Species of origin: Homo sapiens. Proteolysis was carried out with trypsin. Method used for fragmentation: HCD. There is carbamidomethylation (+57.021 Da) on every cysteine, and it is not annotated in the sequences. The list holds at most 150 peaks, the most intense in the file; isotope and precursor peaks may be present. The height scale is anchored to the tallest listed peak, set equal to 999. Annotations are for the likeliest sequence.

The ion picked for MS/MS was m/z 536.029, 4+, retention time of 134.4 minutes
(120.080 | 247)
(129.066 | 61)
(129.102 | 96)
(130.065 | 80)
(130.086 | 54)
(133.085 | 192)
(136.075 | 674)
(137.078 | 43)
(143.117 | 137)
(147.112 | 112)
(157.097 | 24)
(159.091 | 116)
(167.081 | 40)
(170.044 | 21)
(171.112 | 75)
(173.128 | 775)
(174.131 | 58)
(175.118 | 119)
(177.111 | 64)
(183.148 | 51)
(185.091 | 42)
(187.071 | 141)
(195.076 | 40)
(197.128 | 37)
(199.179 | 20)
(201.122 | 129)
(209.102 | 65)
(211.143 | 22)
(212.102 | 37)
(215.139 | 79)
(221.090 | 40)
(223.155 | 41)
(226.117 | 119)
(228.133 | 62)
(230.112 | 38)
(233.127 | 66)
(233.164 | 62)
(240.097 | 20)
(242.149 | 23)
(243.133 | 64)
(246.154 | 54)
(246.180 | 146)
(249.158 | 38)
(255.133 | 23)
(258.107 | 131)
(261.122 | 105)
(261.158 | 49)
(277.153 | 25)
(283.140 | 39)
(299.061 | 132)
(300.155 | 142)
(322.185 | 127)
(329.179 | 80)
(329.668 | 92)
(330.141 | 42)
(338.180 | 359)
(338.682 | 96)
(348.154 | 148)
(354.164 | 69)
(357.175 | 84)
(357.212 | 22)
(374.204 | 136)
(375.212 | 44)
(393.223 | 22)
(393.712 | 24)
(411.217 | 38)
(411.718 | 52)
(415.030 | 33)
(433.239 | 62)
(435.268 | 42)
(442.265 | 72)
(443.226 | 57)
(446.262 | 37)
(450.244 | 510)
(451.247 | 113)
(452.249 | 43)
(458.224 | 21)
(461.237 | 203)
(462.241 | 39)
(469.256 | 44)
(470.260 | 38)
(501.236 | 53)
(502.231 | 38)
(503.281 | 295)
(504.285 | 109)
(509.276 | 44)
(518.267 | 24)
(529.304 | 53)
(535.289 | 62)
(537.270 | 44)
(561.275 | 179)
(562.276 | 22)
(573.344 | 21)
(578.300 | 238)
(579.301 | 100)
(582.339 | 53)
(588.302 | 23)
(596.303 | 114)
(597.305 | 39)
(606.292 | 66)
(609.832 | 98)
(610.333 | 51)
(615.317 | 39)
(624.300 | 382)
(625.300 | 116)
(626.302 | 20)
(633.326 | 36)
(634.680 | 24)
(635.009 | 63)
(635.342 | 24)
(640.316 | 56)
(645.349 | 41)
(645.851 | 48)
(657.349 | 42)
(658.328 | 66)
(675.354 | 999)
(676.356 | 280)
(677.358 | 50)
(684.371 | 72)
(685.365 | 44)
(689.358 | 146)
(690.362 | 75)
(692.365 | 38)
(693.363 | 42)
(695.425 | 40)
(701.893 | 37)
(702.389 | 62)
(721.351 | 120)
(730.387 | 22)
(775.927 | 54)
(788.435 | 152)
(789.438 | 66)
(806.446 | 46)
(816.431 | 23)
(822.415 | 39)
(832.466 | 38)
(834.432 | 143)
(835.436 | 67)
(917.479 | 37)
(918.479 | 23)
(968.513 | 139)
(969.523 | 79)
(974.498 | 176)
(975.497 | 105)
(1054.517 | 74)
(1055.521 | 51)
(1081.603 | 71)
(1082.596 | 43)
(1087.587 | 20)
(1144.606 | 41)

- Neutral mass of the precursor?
  It comes to 2140.087 Da, via (m/z − 1.00728) × 4.

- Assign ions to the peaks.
  175.118 (y1+), 246.154 (y2+), 393.223 (y3+), 450.244 (y4+), 578.300 (y5+), 675.354 (y6+), 338.180 (y6++), 788.435 (y7+), 917.479 (y8+), 974.498 (y9+), 1087.587 (y10+), 1144.606 (y11+), 185.091 (b2+), 348.154 (b3+), 461.237 (b4+), 624.300 (b5+), 721.351 (b6+), 834.432 (b7+), 1054.517 (b9+), 375.212 (y3-H2O+), 561.275 (y5-NH3+), 658.328 (y6-NH3+), 329.668 (y6-NH3++), 167.081 (b2-H2O+), 330.141 (b3-H2O+), 443.226 (b4-H2O+), 606.292 (b5-H2O+), 816.431 (b7-H2O+), 157.097 (a2+), 433.239 (a4+), 596.303 (a5+), 806.446 (a7+), 143.117 (int. GL-CO), 171.112 (int. GL), 183.148 (int. PL-CO), 187.071 (int. GE), 211.143 (int. PL), 215.139 (int. EL-CO), 221.090 (int. YG), 226.117 (int. PQ), 228.133 (int. GLG), 233.127 (int. PY-CO), 243.133 (int. EL), 249.158 (int. YL-CO), 261.122 (int. PY), 277.153 (int. YL), 283.140 (int. PQG), 300.155 (int. LGE), 357.175 (int. GLGE), 374.204 (int. PYL), 537.270 (int. PYLY), 120.080 (imm. F), 136.075 (imm. Y), 137.078 (imm. Y M+1), 338.682 (y6++ M+1), 451.247 (y4+ M+1), 452.249 (y4+ M+2), 462.241 (b4+ M+1), 562.276 (y5-NH3+ M+1), 579.301 (y5+ M+1), 597.305 (a5+ M+1), 625.300 (b5+ M+1), 626.302 (b5+ M+2), 676.356 (y6+ M+1), 677.358 (y6+ M+2), 789.438 (y7+ M+1), 835.436 (b7+ M+1), 918.479 (y8+ M+1), 975.497 (y9+ M+1), 1055.521 (b9+ M+1)

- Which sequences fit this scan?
  SPYLYPLYGLGELPQGFAR - very high